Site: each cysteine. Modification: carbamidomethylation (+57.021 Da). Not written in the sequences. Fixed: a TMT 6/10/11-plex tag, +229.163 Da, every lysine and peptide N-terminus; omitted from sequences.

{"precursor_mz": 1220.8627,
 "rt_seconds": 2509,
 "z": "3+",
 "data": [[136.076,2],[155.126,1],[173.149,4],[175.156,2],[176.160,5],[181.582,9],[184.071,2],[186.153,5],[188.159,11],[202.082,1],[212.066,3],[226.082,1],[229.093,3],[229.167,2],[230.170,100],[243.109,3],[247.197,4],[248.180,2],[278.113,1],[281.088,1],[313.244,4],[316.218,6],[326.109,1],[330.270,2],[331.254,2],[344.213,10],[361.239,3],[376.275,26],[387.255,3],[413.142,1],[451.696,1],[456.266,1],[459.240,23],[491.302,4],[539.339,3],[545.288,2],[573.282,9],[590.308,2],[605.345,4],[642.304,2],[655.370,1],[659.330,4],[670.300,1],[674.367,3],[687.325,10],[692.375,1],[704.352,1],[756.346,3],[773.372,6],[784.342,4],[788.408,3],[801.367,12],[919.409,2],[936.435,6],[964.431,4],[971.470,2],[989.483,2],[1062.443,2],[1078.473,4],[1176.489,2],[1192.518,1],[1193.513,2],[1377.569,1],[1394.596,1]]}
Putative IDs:
- NDNNNYNNS(+79.97)NQNINCNKS(+79.97)NNSNDK | 55%
- NDNNNYNNS(+79.97)NQNINCNKSNNS(+79.97)NDK | 40%
Positional isomers that this scan does not fully resolve.
Source protein: Uncharacterized protein (PF3D7_0930800, C0H577); Location: 1789-1812; Species: Plasmodium falciparum; Observed mass: 3659.566 Da
Fragment ions, assuming the first:
mz,ion
376.275,y1
491.302,y2
605.345,y3
692.375,y4
344.213,b1
459.240,b2
573.282,b3
687.325,b4
801.367,b5
964.431,b6
1078.473,b7
1192.518,b8
674.367,y4-H2O
788.408,y5-H2O
989.483,y7-H3PO4
670.300,b4-NH3
784.342,b5-NH3
316.218,a1
545.288,a3
659.330,a4
773.372,a5
936.435,a6
136.076,Imm-Y
230.170,whole tag
1193.513,b8 13C

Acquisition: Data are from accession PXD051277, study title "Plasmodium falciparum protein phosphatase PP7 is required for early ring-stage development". Taxonomy: Plasmodium falciparum 3D7. The study examines the role of the calcium-dependent phosphatase PP7 in asexual blood-stage Plasmodium falciparum using a rapamycin-inducible DiCre gene disruption line. Schizonts from vehicle (DMSO) and rapamycin-treated PP7-HA:loxP parasites (five replicates each) were pooled into one TMT10plex set for phosphoproteomics, so each run mixes both conditions. Experimental condition: strain: 3D7 DiCre PP7-HA:loxP; material: schizonts (saponin-lysed parasite pellet); medium: RPMI 1640 with Albumax II in human erythrocytes; extract: SMOAC phosphopeptide enrichment, basic reversed-phase fractionation; tmt channels: vehicle (DMSO) vs rapamycin-induced PP7 disruption, 5 each; fraction: fraction 4. Enzyme used for proteolysis: trypsin. Fragment spectra were generated by HCD and measured on Orbitrap Eclipse.